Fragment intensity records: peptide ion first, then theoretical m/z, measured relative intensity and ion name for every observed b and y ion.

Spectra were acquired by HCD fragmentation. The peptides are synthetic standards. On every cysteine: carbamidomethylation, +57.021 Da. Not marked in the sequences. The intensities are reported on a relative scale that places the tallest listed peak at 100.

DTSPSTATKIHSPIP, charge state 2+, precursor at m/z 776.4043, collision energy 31
718.873 , 100 <b14^2> / 624.851 , 58 <y12^2> /
613.804 , 53 <b12^2> / 662.331 , 44 <b13^2> /
116.071 , 39 <y1> / 1248.695 , 24 <y12> /
217.082 , 23 <b2> / 1139.569 , 23 <b11> /
1226.601 , 23 <b12> / 1002.510 , 20 <b10> /
229.155 , 18 <y2> / 550.298 , 17 <y5> /
326.207 , 15 <y3> / 413.239 , 15 <y4> /
892.525 , 15 <y8> / 668.367 , 11 <y13^2> /
791.477 , 11 <y7> / 963.562 , 11 <y9> /
570.288 , 9 <b11^2> / 1151.642 , 9 <y11>

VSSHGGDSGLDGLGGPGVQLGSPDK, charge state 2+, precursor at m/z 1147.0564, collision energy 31
359.193 , 100 <y3> / 1111.574 , 56 <y12> /
1012.433 , 54 <b11> / 503.246 , 53 <y5> /
640.269 , 42 <b7> / 1281.680 , 42 <y14> /
616.330 , 39 <y6> / 1054.553 , 39 <y11> /
1182.539 , 39 <b13> / 744.389 , 33 <y7> /
997.531 , 33 <y10> / 1296.582 , 26 <b15> /
446.225 , 25 <y4> / 411.199 , 23 <b4> /
1010.490 , 23 <y22^2> / 1239.560 , 23 <b14> /
897.406 , 21 <b10> / 1396.707 , 18 <y15> /
784.322 , 16 <b9> / 1069.454 , 16 <b12> /
262.140 , 14 <y2> / 468.220 , 14 <b5> /
1549.724 , 14 <b18> / 147.113 , 12 <y1> /
1653.844 , 12 <y18> / 525.242 , 11 <b6> /
1054.006 , 11 <y23^2> / 1097.522 , 9 <y24^2> /
1790.867 , 9 <b20> / 725.831 , 7 <b17^2> /
843.457 , 7 <y8> / 1224.658 , 7 <y13> /
1450.656 , 7 <b17> / 1825.893 , 7 <y20> /
1847.888 , 5 <b21>

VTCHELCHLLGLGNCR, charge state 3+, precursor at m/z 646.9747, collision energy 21
632.302 , 100 <b10^2> / 575.760 , 87 <b9^2> /
676.320 , 71 <y6> / 789.404 , 50 <y7> /
519.218 , 35 <b8^2> / 869.900 , 24 <y14^2> /
717.355 , 21 <b12^2> / 660.813 , 19 <b11^2> /
506.214 , 18 <y4> / 619.298 , 16 <y5> /
902.488 , 15 <y8> / 789.885 , 13 <y13^2> /
920.424 , 11 <y15^2> / 721.356 , 10 <y12^2> /
201.123 , 4 <b2> / 900.370 , 4 <b7> /
451.747 , 3 <y8^2> / 656.834 , 3 <y11^2> /
740.340 , 3 <b6> / 745.866 , 3 <b13^2> /
175.119 , 2 <y1>

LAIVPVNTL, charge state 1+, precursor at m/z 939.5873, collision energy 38
185.128 , 100 <b2> / 298.213 , 70 <b3> /
543.314 , 33 <y5> / 233.150 , 16 <y2> /
347.193 , 15 <y3> / 397.281 , 4 <b4> /
642.382 , 4 <y6> / 494.334 , 3 <b5> /
132.102 , 2 <y1> / 446.261 , 2 <y4>

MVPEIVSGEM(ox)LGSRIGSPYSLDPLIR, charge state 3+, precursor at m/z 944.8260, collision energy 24
946.009 , 100 <y17^2> / 498.340 , 50 <y4> /
1082.557 , 31 <y20^2> / 1132.091 , 23 <y21^2> /
231.116 , 19 <b2> / 1039.041 , 19 <y19^2> /
1301.681 , 19 <y24^2> / 1188.633 , 15 <y22^2> /
537.303 , 12 <y9^2> / 570.296 , 12 <b5> /
872.491 , 12 <y16^2> / 1054.014 , 12 <b20^2> /
1073.599 , 12 <y9> / 1217.652 , 12 <y11> /
815.949 , 8 <y15^2> / 175.119 , 4 <y1> /
288.203 , 4 <y2> / 669.364 , 4 <b6> /
756.396 , 4 <b7> / 976.546 , 4 <y8> /
1010.498 , 4 <b19^2>

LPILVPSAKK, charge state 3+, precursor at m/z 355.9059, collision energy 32
211.144 , 100 <b2> / 530.330 , 96 <y5> /
324.228 , 85 <b3> / 433.277 , 37 <y4> /
265.668 , 24 <y5^2> / 275.208 , 18 <y2> /
629.398 , 18 <y6> / 437.312 , 17 <b4> /
742.482 , 16 <y7> / 346.245 , 15 <y3> /
147.113 , 11 <y1> / 855.566 , 5 <y8> /
536.381 , 2 <b5>

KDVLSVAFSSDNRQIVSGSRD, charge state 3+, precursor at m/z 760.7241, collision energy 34
566.297 , 100 <y10^2> / 912.945 , 68 <y17^2> /
819.895 , 55 <y15^2> / 244.129 , 48 <b2> /
343.198 , 37 <b3> / 869.429 , 31 <y16^2> /
784.377 , 29 <y14^2> / 969.487 , 29 <y18^2> /
521.231 , 19 <y5> / 1076.535 , 19 <y20^2> /
620.300 , 18 <y6> / 1019.022 , 18 <y19^2> /
357.213 , 16 <b7^2> / 456.282 , 16 <b4> /
710.842 , 15 <y13^2> / 509.275 , 13 <y9^2> /
861.442 , 11 <y8> / 733.384 , 10 <y7> /
434.199 , 8 <y4> / 543.314 , 6 <b5> /
642.382 , 6 <b6> / 667.326 , 6 <y12^2> /
290.146 , 5 <y2> / 623.810 , 5 <y11^2> /
713.419 , 5 <b7> / 134.045 , 3 <y1> /
431.225 , 3 <y8^2> / 377.178 , 2 <y3>

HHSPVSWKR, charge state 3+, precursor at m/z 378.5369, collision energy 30
576.325 , 100 <y4> / 362.157 , 43 <b3> /
175.119 , 33 <y1> / 275.125 , 31 <b2> /
489.293 , 24 <y3> / 303.214 , 21 <y2> /
772.446 , 17 <y6> / 675.394 , 14 <y5> /
288.666 , 8 <y4^2> / 859.478 , 7 <y7> /
230.109 , 6 <b4^2> / 181.582 , 5 <b3^2> /
245.150 , 4 <y3^2> / 386.727 , 4 <y6^2> /
430.243 , 4 <y7^2> / 459.210 , 3 <b4> /
138.066 , 1 <b2^2> / 498.772 , 1 <y8^2>

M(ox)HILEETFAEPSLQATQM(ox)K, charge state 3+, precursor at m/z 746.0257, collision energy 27
1019.519 , 100 <y9> / 510.263 , 95 <y9^2> /
1217.551 , 47 <b10> / 1088.508 , 37 <b9> /
870.403 , 30 <b7> / 594.292 , 27 <y5> /
1017.471 , 25 <b8> / 544.758 , 23 <b9^2> /
722.350 , 22 <y6> / 523.254 , 18 <y4> /
922.466 , 18 <y8> / 769.355 , 15 <b6> /
1148.562 , 13 <y10> / 435.705 , 12 <b7^2> /
835.434 , 8 <y7> / 398.186 , 7 <b3> /
511.270 , 7 <b4> / 640.312 , 7 <b5> /
285.102 , 5 <b2> / 294.148 , 5 <y2> /
509.239 , 5 <b8^2> / 609.279 , 5 <b10^2> /
385.181 , 3 <b6^2>